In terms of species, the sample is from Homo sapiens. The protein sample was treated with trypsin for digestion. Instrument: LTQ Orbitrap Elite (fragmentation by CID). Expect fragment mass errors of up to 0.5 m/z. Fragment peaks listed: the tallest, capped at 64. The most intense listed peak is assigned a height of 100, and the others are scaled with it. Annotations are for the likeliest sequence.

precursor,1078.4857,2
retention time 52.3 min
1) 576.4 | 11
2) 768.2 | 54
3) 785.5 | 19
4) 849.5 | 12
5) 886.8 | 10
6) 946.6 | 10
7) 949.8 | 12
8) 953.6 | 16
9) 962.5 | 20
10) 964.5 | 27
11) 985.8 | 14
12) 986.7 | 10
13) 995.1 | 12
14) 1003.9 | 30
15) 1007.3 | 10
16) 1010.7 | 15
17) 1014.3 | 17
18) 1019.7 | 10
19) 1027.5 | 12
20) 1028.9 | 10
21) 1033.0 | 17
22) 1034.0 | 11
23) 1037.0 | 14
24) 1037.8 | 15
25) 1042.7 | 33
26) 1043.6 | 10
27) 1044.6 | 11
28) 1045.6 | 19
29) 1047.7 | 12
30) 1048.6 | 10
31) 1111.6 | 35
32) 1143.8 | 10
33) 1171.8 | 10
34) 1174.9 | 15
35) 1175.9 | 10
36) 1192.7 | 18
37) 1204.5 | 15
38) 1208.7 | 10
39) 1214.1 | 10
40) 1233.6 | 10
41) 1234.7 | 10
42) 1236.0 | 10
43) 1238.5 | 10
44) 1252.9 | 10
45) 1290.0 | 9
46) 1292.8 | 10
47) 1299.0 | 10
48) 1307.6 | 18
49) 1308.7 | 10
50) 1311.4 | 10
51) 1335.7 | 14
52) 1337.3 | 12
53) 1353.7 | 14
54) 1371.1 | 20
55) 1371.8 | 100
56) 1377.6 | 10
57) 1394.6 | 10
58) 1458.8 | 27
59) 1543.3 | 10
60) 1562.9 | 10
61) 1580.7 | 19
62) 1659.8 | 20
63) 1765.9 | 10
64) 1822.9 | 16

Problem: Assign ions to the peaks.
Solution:
576.4,y6
849.5,y8
964.5,y9
1111.6,y10
1371.8,y12
1458.8,y13
1659.8,y15
785.5,b7
1045.6,b9
1192.7,b10
1307.6,b11
1394.6,b12
1580.7,b13
1765.9,b15
946.6,y9-H2O
1353.7,y12-H2O
1377.6,b12-NH3
1562.9,b13-H2O
1822.9,y16 or b16
1308.7,b11 isotope

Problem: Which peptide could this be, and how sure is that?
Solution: GIYYNSSPYFDSWGQGTTL [99%]

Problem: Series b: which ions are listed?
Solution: b7, b9, b10, b11, b12, b13 and b15.